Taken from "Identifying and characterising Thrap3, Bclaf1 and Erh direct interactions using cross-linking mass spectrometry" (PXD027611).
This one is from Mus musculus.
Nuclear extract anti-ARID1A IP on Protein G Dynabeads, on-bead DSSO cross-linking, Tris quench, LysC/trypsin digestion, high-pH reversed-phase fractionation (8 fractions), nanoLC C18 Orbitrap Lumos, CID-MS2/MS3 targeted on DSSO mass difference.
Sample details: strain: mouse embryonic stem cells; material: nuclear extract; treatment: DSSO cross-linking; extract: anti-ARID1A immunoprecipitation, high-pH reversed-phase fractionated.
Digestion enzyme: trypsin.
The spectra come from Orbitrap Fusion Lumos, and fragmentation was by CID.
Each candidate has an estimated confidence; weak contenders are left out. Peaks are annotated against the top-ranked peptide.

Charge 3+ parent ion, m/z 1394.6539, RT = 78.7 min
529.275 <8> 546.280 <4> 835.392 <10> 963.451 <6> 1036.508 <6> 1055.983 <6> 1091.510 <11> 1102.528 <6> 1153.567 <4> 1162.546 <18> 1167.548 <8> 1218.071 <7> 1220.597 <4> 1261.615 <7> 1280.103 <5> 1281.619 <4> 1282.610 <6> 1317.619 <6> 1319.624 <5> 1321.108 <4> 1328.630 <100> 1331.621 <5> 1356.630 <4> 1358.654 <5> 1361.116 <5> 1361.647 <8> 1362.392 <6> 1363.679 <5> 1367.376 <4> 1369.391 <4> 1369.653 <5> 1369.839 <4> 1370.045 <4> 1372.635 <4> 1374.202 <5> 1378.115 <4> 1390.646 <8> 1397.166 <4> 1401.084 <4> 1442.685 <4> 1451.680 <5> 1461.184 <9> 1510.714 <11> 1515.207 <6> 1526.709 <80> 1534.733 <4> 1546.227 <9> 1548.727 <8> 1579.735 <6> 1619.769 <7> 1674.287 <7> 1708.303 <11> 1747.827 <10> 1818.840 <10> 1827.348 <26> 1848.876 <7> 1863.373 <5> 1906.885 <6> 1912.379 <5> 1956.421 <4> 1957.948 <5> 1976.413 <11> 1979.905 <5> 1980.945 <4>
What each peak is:
  529.28 b5
  546.28 y4
  835.39 y7
  963.45 y8
  1036.51 y20 2+
  1055.98 b20 2+
  1091.51 y9
  1153.57 b12
  1162.55 y10
  1167.55 y22 2+
  1218.07 b24 2+
  1261.62 y11
  1280.10 y24 2+
  1281.62 b13
  1317.62 b26 2+
  1319.62 y25-H2O 2+
  1328.63 y25 2+
  1390.65 y12
  1461.18 b29 2+
  1510.71 b30 2+
  1515.21 y28 2+
  1526.71 b15
  1546.23 b31 2+
  1548.73 y14
  1619.77 y15
  1674.29 b33 2+
  1747.83 y16
  1818.84 b36 2+
  1827.35 y35 2+
  1848.88 b18
  1957.95 y18
  1979.91 b19
Peptide matches:
#1 DRVSAPPGSSAQQNMPPQMMGGPIQASAEVAQQGTMWQGR, 0.99
Modified residues: none; Theoretical neutral mass: 4180.9299 Da; Intensity explained: 72%; Bonds covered: 19 of 39; Protein's organism: Mus musculus; Neutral mass: 4180.940 Da; Stretches of unproven order: D1-A5, P6-Q12, N14-M15, P17-Q18, P23-I24, S27-A28, G34-M36, W37-R40